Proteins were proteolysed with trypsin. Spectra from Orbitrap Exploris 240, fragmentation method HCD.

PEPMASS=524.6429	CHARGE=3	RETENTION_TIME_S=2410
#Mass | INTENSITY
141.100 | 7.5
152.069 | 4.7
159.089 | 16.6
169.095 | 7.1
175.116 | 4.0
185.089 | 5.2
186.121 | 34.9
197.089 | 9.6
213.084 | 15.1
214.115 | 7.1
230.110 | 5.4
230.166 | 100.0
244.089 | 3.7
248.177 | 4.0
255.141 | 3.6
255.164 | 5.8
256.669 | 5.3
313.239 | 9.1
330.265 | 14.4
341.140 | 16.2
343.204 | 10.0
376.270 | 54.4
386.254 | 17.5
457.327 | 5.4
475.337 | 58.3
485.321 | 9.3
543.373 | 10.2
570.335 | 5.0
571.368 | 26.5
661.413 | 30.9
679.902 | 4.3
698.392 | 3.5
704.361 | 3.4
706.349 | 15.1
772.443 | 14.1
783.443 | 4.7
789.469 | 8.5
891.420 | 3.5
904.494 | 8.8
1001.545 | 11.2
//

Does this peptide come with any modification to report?
Yes. Modification list: a TMT 6/10/11-plex tag on K3 and a TMT 6/10/11-plex tag on K9.

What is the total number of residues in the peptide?
A total of 9 residues.

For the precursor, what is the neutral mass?
By the relation M = (m/z − 1.00728) × 3, M is 1570.907 Da.

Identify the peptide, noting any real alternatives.
NVK(+229.16)PDQWVK(+229.16) [0.99]

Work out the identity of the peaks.
376.270 y1, 475.337 y2, 661.413 y3, 789.469 y4, 904.494 y5, 1001.545 y6, 679.902 y7(2+), 214.115 b2, 571.368 b3, 783.443 b5, 457.327 y2-H2O, 772.443 y4-NH3, 197.089 b2-NH3, 186.121 a2, 543.373 a3, 185.089 internal PD-CO, 213.084 internal PD, 244.089 internal DQ, 341.140 internal PDQ, 570.335 internal K(+229.16)PD, 698.392 internal K(+229.16)PDQ, 159.089 W immonium, 230.166 cleaved tag

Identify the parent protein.
Puromycin-sensitive aminopeptidase (Npepps, Q11011), residues 573 to 581.

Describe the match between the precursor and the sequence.
Calculated m/z 524.6485 implies an error of -10.7 ppm.

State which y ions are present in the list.
y1, y2, y3, y4, y5, y6 and y7.